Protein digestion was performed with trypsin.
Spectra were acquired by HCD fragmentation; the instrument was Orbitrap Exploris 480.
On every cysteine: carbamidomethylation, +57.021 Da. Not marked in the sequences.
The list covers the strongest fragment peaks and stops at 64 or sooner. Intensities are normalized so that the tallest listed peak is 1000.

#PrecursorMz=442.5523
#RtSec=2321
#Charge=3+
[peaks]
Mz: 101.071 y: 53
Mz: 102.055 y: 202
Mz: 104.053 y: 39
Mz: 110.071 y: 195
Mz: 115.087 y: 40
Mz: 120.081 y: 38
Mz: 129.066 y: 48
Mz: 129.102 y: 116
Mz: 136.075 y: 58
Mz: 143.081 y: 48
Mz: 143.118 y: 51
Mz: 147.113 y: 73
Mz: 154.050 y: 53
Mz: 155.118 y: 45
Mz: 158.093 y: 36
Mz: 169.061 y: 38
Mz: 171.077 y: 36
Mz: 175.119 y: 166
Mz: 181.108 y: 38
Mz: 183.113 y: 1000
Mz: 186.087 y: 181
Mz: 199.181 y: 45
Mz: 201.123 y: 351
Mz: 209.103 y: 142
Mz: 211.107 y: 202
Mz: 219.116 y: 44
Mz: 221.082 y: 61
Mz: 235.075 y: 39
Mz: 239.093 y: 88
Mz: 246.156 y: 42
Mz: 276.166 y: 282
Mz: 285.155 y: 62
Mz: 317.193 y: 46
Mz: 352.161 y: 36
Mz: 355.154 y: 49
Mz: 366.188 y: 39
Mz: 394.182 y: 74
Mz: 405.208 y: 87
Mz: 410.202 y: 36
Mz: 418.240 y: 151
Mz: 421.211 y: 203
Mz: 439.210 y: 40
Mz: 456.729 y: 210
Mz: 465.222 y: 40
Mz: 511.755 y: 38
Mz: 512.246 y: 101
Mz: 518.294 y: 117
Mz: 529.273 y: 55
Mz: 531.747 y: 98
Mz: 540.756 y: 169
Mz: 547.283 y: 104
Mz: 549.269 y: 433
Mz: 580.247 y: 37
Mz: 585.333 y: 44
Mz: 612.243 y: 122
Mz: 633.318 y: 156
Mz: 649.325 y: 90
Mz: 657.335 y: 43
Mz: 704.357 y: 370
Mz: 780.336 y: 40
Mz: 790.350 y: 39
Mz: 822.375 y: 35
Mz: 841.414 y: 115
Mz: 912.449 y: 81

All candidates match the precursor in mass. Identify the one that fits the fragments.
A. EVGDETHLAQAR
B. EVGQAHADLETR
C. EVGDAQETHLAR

B. Looking at matched b and y ions, we get 4 for A, 11 for B and 4 for C.

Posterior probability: 99%
Fragment matches:
101.071: immonium Q
102.055: a1
110.071: immonium H
158.093: y1-NH3
175.119: y1
181.108: AH-CO internal
186.087: GQ internal
201.123: a2
209.103: AH internal
211.107: b2-H2O
276.166: y2
285.155: VGQ internal
394.182: GQAH internal
405.208: y3
421.211: y7++
456.729: y8++
511.755: y9-H2O++
512.246: y9-NH3++
518.294: y4
540.756: y10-NH3++
549.269: y10++
633.318: y5
704.357: y6
790.350: b8-H2O
841.414: y7
912.449: y8